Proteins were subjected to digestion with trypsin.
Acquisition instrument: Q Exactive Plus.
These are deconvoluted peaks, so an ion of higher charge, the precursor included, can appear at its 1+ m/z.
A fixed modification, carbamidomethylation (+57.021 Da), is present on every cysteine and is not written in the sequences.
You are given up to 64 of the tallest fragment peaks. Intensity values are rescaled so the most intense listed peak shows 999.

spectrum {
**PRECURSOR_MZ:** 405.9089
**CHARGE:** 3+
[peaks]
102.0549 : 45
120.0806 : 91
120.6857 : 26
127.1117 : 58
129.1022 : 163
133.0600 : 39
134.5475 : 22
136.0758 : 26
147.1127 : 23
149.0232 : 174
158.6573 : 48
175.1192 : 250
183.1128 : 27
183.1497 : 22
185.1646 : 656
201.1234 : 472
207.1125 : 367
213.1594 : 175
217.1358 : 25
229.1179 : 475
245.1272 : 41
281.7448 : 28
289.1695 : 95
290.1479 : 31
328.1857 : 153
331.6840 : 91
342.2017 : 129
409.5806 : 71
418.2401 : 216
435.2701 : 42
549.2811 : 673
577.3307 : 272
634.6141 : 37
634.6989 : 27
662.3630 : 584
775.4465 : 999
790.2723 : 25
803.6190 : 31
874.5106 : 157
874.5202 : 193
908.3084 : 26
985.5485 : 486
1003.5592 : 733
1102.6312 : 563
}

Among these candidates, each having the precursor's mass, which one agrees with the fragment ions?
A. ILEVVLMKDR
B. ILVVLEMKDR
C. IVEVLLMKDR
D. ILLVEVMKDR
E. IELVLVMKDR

C, which is IVEVLLMKDR. How many b and y ions match? 7 for A, 5 for B, 12 for C, 5 for D and 5 for E.

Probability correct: 99%
Interpreted peaks: immonium E 102.0549, y1 175.1192, a2 185.1646, int. VE-CO 201.1234, b2 213.1594, int. VE 229.1179, y2 290.1479, int. VEV 328.1857, y5^2 331.6840, b3 342.2017, y3 418.2401, y4 549.2811, y5 662.3630, y6 775.4465, y7 874.5202, y8-H2O 985.5485, y8 1003.5592, y9 1102.6312